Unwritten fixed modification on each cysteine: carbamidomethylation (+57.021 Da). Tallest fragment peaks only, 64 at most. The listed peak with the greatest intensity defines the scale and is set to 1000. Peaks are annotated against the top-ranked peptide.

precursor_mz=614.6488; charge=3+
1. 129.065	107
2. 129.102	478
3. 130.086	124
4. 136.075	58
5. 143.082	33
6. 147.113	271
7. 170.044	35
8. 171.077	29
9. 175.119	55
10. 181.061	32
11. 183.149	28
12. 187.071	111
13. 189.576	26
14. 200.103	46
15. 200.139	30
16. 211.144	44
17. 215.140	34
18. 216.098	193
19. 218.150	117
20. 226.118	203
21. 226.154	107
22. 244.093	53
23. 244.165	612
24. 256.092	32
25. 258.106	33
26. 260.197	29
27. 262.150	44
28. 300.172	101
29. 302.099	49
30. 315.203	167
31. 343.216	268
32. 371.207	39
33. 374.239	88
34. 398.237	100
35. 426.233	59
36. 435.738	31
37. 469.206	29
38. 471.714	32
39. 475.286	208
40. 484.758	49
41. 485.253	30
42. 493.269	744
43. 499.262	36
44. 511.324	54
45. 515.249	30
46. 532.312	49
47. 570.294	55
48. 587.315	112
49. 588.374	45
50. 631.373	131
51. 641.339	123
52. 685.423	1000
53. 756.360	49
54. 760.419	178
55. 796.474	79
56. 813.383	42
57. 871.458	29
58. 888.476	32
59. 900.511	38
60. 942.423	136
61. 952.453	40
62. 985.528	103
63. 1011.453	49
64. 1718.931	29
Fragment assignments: 147.113 (y1 +K), 260.197 (y2 +L), 374.239 (y3 +N), 475.286 (y4 +T), 588.374 (y5 +L), 685.423 (y6 +P), 343.216 (y6^2), 900.511 (y8 +SQ), 371.207 (b3 +KNQ), 499.262 (b4 +Q), 570.294 (b5 +A), 641.339 (b6 +A), 756.360 (b7 +D), 813.383 (b8 +G), 942.423 (b9 +E), 471.714 (b9^2), 129.102 (y1-H2O), 130.086 (y1-NH3), 398.237 (y7-H2O^2), 226.118 (b2-NH3), 1011.453 (b10-H2O), 244.093 (ADG internal), 258.106 (AAD internal), 302.099 (DGE internal), 426.233 (SQPL internal)
Peptide candidates:
- KNQQAADGESQPLTNLK, high, 99%
Chemical formula: C76H128N24O29
Error: -1.8 ppm
Cleavages seen: 13 of 16
Protein match: peptidylprolyl isomerase (TRIADDRAFT_53397, B3RP42)
Location: 54-70
Neutral mass: 1840.925 Da

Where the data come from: The specimen is from Trichoplax sp. H2. Experimental condition: material: whole animals. Digestion was done with trypsin. Instrument used: Q Exactive. Fragmentation used: HCD.